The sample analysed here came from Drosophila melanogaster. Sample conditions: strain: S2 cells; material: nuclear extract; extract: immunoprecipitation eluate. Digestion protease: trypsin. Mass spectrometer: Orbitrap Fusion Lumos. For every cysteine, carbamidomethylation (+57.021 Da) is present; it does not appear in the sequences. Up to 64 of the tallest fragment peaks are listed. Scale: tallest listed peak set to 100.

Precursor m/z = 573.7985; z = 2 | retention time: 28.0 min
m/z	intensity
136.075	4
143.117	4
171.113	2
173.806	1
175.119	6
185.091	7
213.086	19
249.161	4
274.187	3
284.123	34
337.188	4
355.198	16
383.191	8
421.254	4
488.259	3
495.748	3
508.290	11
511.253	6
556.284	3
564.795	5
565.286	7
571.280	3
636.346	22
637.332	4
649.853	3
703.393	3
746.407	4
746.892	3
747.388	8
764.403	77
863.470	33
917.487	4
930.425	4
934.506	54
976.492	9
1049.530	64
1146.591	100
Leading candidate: PDAVQQSFVR (confidence 99%)
PTMs: none | Theoretical neutral mass: 1145.5829 Da | Error: -0.4 ppm | Protein match: LD24721p (Sgt, Q9VJD4) | Position in protein: 2-11 | Taxon: Drosophila melanogaster | Residues whose order the peaks leave open: none
Assigned peaks: int. AV-CO (143.117), int. AV (171.113), y1 (175.119), a2 (185.091), b2 (213.086), y2 (274.187), b3 (284.123), a4 (355.198), b4 (383.191), y3 (421.254), y4 (508.290), b5 (511.253), p-H2O++ (564.795), p-NH3++ (565.286), y5 (636.346), y6 (764.403), y7 (863.470), y8-NH3 (917.487), y8 (934.506), y9 (1049.530), p (1146.591)